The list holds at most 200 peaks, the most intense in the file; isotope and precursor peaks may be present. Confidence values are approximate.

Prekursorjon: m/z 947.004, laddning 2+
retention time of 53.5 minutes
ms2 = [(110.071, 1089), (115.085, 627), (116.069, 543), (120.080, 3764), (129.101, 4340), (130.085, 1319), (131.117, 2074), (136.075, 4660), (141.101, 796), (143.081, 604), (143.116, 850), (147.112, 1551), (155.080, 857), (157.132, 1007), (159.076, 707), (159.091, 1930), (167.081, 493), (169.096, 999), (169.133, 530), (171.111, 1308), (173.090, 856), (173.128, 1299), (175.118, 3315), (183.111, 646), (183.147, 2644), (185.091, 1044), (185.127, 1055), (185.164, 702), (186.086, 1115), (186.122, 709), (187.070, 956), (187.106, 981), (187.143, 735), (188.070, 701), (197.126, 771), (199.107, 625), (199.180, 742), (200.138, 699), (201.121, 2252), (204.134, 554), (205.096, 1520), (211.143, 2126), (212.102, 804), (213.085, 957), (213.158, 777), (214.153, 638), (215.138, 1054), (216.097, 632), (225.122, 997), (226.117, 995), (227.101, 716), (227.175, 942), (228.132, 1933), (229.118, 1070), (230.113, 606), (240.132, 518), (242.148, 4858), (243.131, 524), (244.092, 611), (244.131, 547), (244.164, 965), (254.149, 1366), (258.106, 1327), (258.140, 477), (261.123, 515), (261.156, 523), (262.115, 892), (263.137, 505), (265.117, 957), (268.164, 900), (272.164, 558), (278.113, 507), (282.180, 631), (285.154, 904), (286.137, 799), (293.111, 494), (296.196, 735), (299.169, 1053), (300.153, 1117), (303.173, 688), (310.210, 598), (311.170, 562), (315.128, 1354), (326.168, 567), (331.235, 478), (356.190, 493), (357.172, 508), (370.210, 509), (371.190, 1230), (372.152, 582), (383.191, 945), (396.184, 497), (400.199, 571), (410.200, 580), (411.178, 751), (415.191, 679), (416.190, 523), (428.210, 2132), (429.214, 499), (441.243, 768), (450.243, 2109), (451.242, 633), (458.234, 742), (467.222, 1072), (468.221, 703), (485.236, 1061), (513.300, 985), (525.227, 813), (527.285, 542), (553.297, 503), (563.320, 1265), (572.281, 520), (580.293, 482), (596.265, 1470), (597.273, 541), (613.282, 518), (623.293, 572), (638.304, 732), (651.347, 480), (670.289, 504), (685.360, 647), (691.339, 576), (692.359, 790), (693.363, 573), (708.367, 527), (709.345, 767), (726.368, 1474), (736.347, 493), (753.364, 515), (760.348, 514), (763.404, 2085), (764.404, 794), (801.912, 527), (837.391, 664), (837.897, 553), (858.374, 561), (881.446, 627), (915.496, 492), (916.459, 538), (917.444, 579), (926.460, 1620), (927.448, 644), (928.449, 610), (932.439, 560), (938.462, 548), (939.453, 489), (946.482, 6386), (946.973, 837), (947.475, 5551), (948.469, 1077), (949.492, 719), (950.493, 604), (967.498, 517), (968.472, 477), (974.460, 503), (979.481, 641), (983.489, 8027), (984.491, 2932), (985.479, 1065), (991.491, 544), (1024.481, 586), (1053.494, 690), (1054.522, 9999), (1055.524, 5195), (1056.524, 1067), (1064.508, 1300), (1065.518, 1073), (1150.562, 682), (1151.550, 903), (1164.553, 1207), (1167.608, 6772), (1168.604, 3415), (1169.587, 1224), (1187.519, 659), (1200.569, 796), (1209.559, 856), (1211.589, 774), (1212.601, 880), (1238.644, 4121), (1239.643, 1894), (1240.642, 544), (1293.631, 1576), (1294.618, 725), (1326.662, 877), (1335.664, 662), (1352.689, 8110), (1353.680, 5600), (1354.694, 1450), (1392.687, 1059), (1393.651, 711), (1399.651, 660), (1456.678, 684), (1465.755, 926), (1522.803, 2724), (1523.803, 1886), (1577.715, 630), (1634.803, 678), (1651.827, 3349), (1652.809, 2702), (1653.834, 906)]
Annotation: 175.118: y1 +R; 303.173: y2 +Q; 450.243: y3 +F; 563.320: y4 +I; 692.359: y5 +E; 763.404: y6 +A; 926.460: y7 +Y; 983.489: y8 +G; 1054.522: y9 +A; 1167.608: y10 +L; 1238.644: y11 +A; 1352.689: y12 +N; 1465.755: y13 +I; 1522.803: y14 +G; 1651.827: y15 +E; 242.148: b2 +IQ; 371.190: b3 +E; 428.210: b4 +G; 726.368: b7 +INA; 1335.664: y12-NH3; 1634.803: y15-NH3; 881.446: y16-H2O^2; 225.122: b2-NH3; 410.200: b4-H2O; 638.304: b6-NH3; 708.367: b7-H2O; 709.345: b7-NH3; 949.492: b10-H2O; 214.153: a2; 143.116: int(GI-CO); 157.132: int(AL-CO); 159.076: int(EG-CO); 171.111: int(GI); 185.127: int(AL); 186.086: int(NA); 187.070: int(EG); 200.138: int(IN-CO); 215.138: int(EI-CO); 228.132: int(IN); 230.113: int(QE-CO); 243.131: int(EI); 258.106: int(QE); 261.156: int(IF); 285.154: int(GIN); 299.169: int(INA); 300.153: int(EGI); 315.128: int(QEG); 356.190: int(GINA); 120.080: F immonium; 136.075: Y immonium; 429.214: b4 isotope; 451.242: y3 isotope; 693.363: y5 isotope; 764.404: y6 isotope; 950.493: b10-H2O isotope; 984.491: y8 isotope; 1055.524: y9 isotope; 1056.524: y9 2nd isotope; 1168.604: y10 isotope; 1239.643: y11 isotope; 1240.642: y11 2nd isotope; 1523.803: y14 isotope
Potential peptides:
* IQEGINALAGYAEIFQR: 0.90
PTMs: none | Molecular formula: C85H133N23O26 | Matched intensity: 48% | Backbone bonds with an ion: 15 of 16 | Observed mass: 1891.993 Da | Order not shown by the fragments: I1-Q2

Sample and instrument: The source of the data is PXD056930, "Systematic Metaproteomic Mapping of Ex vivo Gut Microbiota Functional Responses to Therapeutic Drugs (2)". Conditions of this sample: organism: human gut metagenome; material: feces (ex vivo cultured gut microbiota). Proteins were proteolysed with trypsin. Recorded with HCD fragmentation (instrument: Orbitrap Exploris 480).